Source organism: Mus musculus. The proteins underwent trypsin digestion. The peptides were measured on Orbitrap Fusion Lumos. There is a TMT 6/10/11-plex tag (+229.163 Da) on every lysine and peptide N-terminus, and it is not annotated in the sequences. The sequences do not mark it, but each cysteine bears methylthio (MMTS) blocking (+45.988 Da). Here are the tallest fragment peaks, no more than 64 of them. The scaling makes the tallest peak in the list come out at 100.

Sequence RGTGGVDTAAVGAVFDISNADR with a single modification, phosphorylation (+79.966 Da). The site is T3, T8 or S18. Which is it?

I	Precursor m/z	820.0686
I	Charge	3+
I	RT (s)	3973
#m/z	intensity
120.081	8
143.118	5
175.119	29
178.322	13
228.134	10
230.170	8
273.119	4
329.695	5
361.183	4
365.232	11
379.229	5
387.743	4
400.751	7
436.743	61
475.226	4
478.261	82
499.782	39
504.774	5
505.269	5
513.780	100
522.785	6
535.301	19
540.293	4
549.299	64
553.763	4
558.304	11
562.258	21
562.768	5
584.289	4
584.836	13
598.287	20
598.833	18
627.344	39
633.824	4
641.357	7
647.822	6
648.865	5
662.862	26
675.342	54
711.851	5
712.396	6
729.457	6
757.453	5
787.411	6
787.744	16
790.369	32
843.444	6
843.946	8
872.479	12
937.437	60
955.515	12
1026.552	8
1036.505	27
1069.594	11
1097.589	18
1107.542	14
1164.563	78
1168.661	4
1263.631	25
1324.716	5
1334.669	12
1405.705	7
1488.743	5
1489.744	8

Agreement with b7^2+ at 436.743, b6 at 757.453 and b7 at 872.479 is found for T8 but not for T3. Take y6 at 675.342, y8 at 937.437 and y11 at 1164.563: this evidence fits T8 and not S18. The modification is on T8: RGTGGVDT(ph)AAVGAVFDISNADR.

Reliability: 0.99
Fragment matches: 513.780 = b9-H3PO4^2+ | 478.261 = b8-H3PO4^2+ | 1164.563 = y11 | 549.299 = b10-H3PO4^2+ | 436.743 = b7^2+ | 937.437 = y8 | 675.342 = y6 | 627.344 = b12-H3PO4^2+ | 790.369 = y7 | 175.119 = y1 | 1036.505 = y9 | 662.862 = b13-H3PO4^2+ | 1263.631 = y12 | 562.258 = y5 | 598.287 = b10^2+ | 598.833 = b11-H3PO4^2+ | 1097.589 = b10-H3PO4 | 1107.542 = y10 | 1334.669 = y13 | 872.479 = b7 | 955.515 = b8-H3PO4 | 228.134 = int(AVG) | 1026.552 = b9-H3PO4 | 843.946 = b16-H3PO4^2+ isotope | 1489.744 = y15-H3PO4 isotope | 120.081 = immonium F | 230.170 = intact tag | 1405.705 = y14 | 641.357 = b5-NH3 | 843.444 = b16-H3PO4^2+ | 712.396 = b14-H3PO4^2+ | 729.457 = a6 | 787.411 = precursor-H3PO4^3+ | 647.822 = b11^2+ | 1324.716 = b13-H3PO4 | 757.453 = b6 | 329.695 = b5^2+ | 379.229 = b6^2+ | 562.768 = b9^2+ | 1488.743 = y15-H3PO4 | 711.851 = b13^2+ | 475.226 = y4 | 273.119 = y2-NH3 | 553.763 = b9-H2O^2+ | 361.183 = y3